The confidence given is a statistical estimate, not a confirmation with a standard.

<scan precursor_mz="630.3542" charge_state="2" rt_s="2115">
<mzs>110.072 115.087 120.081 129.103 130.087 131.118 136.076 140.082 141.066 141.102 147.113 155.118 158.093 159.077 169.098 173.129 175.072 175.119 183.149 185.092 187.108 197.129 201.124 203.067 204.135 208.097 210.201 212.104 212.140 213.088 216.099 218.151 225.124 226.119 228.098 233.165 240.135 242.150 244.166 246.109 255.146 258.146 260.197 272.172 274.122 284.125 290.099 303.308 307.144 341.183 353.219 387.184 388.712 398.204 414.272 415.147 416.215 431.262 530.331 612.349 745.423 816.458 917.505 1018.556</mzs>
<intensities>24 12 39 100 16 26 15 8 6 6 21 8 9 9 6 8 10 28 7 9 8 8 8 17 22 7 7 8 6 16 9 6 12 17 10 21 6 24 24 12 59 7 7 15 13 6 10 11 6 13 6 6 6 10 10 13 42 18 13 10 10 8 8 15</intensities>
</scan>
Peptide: LQTTASQVGNLK
Confidence in the match: almost certain, 99%
Runners-up: n/a
Modified residues: none; Formula: C53H94N16O19; Monoisotopic mass: 1258.6881 Da; Share of listed intensity explained: 27%; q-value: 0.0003; Protein: Dynein axonemal heavy chain 11 (Dnah11, E9Q7N9); Measured neutral mass: 1258.694 Da
Marked peaks: y1-H2O 129.103; y1-NH3 130.087; y1 147.113; b2-NH3 225.124; b2 242.150; y2 260.197; y4 431.262; y5 530.331; y7 745.423; y8 816.458; y9 917.505; y10 1018.556

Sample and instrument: Biological source: Mus musculus. Experimental condition: strain: C57BL/6J; material: isolated lung alveolar type 2 cells; genotype: Sftpc I73T knock-in (I73T/CreERT). Digest: trypsin. Setup: Q Exactive HF, HCD.